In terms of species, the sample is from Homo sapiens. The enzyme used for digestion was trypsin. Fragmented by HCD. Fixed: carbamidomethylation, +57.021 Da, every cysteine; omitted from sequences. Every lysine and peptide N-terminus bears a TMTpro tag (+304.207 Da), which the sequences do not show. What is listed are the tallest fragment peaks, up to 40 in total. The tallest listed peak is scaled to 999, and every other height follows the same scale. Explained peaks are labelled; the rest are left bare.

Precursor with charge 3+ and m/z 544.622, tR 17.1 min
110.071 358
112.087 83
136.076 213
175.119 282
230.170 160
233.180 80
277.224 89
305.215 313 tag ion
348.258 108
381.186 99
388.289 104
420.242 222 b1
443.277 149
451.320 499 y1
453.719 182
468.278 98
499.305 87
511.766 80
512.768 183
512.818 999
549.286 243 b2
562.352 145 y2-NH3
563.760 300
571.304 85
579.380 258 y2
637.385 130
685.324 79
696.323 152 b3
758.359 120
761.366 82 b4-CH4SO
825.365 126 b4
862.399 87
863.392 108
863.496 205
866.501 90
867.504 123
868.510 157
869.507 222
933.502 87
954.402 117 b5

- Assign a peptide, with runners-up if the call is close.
  - DEM[Oxidation]EEVQK	secure, 99%

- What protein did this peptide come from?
  Mitochondrial ribonuclease P catalytic subunit (PRORP, O15091), residues 458 to 465.

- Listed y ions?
  y1 and y2.

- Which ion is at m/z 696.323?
  mz=696.323; ion=b3; description=the first 3 residues (DEM), charge 1+

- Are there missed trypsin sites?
  There are none.